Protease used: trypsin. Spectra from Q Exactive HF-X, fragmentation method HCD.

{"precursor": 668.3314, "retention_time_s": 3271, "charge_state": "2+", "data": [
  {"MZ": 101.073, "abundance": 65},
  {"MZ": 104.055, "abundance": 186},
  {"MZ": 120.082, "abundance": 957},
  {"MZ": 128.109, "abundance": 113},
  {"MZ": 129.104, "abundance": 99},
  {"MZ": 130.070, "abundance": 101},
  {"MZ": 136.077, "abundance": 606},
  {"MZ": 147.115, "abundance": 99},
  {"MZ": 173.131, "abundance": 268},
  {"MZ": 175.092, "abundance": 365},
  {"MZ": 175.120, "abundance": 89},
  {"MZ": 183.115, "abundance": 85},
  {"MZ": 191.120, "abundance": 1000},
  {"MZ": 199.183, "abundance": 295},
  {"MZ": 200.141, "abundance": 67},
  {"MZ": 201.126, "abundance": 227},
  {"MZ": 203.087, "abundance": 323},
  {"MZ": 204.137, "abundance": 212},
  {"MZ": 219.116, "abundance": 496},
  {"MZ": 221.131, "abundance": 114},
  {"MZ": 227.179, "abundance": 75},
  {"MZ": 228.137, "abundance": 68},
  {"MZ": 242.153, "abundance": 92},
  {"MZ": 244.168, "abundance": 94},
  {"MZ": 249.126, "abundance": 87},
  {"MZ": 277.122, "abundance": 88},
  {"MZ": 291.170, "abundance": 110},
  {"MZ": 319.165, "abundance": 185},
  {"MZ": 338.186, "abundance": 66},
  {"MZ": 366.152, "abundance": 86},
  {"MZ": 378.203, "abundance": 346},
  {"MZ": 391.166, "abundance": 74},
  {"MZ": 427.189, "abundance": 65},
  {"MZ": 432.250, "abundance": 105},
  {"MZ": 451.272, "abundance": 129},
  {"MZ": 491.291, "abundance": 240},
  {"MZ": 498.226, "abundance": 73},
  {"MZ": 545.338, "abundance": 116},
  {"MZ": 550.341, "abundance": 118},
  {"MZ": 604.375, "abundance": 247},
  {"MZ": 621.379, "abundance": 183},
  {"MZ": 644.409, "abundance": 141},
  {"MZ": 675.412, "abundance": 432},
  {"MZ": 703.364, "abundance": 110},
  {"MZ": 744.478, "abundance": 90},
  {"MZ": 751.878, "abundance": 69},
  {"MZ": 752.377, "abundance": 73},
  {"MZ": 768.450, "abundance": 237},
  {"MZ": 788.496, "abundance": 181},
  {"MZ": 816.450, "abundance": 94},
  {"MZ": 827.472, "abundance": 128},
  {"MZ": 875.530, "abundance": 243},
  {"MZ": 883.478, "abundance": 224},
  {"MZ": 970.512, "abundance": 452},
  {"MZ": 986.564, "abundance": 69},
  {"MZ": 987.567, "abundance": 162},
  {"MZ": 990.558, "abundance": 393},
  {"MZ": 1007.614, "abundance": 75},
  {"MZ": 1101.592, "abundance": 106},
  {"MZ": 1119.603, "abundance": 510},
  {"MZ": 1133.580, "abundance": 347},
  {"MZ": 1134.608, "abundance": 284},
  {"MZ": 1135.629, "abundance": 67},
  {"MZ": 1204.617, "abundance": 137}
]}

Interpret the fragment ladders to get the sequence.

At charge 2+, a precursor m/z of 668.3314 gives a neutral mass of 1334.648 Da.

Take water plus a proton (19.018) as the start and read the y series from the C-terminus:
y1 175.120: +156.102 = R
y2 338.186: +163.066 = Y
y3 451.272: +113.086 = L/I
y4 550.341: +99.069 = V
y5 621.379: +71.038 = A
y6 768.450: +147.071 = F
y7 883.478: +115.028 = D
y8 970.512: +87.034 = S
y9 1133.580: +163.068 = Y
y10 1204.617: +71.037 = A
Mass difference, last y ion to MH+: 131.04 = M

b-ion ladder, read starting at the N-terminus, from a single proton (1.007):
b2 203.087: +202.080 = a gap, perhaps A + M, or C + V, or T + T
b3 366.152: +163.065 = Y

The matched peptide is MAYSDFAVLYR, calculated mass 1334.633 Da. Note that the steps do not separate L from I.

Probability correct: 0.99
Fragment annotation: y1 = 175.120; y2 = 338.186; y3 = 451.272; y4 = 550.341; y5 = 621.379; y6 = 768.450; y7 = 883.478; y8 = 970.512; y9 = 1133.580; y10 = 1204.617; b2 = 203.087; b3 = 366.152; a2 = 175.092; immonium M = 104.055; immonium F = 120.082; immonium Y = 136.077
Looks chimeric with: VTFDQVVLIDGK/2 at m/z 667.38, with y1 = 147.115; b2 = 201.126; y2 = 204.137; y3 = 319.165; y4 = 432.250; y5 = 545.338; y6 = 644.409; y9 = 986.564